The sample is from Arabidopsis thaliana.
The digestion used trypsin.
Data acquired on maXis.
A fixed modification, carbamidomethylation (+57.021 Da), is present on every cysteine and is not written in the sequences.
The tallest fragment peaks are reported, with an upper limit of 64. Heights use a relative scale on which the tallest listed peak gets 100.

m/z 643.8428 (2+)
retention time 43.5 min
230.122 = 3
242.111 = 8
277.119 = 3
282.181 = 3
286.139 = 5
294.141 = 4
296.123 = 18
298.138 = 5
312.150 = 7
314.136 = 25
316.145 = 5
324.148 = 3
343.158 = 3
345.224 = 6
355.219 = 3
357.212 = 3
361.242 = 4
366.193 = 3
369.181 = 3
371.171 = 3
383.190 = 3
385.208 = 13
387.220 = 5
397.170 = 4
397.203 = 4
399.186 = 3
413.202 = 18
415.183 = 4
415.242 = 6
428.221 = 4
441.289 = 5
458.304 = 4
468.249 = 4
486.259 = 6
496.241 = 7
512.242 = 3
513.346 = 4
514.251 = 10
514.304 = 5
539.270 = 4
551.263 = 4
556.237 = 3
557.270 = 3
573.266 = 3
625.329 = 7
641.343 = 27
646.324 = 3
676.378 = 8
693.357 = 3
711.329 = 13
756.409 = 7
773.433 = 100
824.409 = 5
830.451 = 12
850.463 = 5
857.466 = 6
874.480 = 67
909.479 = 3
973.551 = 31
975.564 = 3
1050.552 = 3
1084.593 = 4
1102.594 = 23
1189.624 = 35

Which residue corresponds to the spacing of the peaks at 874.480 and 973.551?
The interval measures 99.071 and matches valine (V), residue mass 99.068.

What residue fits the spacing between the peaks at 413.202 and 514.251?
The peaks are 101.049 apart, matching threonine (T) with residue mass 101.048.

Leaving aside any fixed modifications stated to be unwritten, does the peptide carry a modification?
No, none.

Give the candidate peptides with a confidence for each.
PSEVTPSMLGLR 0.99

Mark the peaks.
345.224 = y3, 458.304 = y4, 676.378 = y6, 773.433 = y7, 387.220 = y7++, 874.480 = y8, 973.551 = y9, 1102.594 = y10, 1189.624 = y11, 314.136 = b3, 413.202 = b4, 514.251 = b5, 756.409 = y7-NH3, 1084.593 = y10-H2O, 296.123 = b3-H2O, 496.241 = b5-H2O, 286.139 = a3, 385.208 = a4, 486.259 = a5

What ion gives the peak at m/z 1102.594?
m/z: 1102.594 | Ion: y10 | Description: the last 10 residues (EVTPSMLGLR), charge 1+

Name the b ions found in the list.
b3, b4 and b5.

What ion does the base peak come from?
m/z 773.433 is assigned as y7, that is, the last 7 residues (PSMLGLR), charge 1+.

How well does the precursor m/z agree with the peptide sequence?
The m/z should be 643.8423 in theory, so the error is +0.8 ppm.